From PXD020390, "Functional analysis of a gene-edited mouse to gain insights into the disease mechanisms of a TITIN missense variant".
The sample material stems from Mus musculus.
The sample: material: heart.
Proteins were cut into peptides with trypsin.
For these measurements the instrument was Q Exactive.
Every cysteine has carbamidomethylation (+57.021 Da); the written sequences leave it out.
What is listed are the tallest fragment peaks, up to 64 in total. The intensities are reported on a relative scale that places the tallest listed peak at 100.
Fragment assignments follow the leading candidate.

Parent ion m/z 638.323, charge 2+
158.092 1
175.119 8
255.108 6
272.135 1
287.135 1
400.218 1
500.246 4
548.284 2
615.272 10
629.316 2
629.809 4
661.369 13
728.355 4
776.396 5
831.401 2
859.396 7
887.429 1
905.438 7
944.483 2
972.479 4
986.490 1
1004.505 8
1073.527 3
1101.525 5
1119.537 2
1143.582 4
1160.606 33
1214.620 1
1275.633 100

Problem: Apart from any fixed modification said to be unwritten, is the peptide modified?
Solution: Nope.

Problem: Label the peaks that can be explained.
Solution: 175.119: y1+, 548.284: y4+, 661.369: y5+, 776.396: y6+, 905.438: y7+, 1004.505: y8+, 1160.606: y9+, 272.135: b2+, 500.246: b4+, 615.272: b5+, 728.355: b6+, 859.396: b7+, 972.479: b8+, 1101.525: b9+, 158.092: y1-NH3+, 287.135: y2-NH3+, 400.218: y3-NH3+, 887.429: y7-H2O+, 986.490: y8-H2O+, 1143.582: y9-NH3+, 255.108: b2-NH3+, 831.401: a7+, 944.483: a8+, 1073.527: a9+, 629.316: p-H2O++, 629.809: p-NH3++, 1275.633: p+

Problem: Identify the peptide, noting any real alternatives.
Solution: DRVEDLMLER (confidence 99%)

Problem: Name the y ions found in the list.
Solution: y1, y4, y5, y6, y7, y8 and y9.

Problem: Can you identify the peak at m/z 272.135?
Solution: The peak at m/z 272.135 is assigned to b2+, which represents the first 2 residues (DR), charge 1+.

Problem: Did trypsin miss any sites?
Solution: After R2; 1 in total.

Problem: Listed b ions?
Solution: b2, b4, b5, b6, b7, b8 and b9.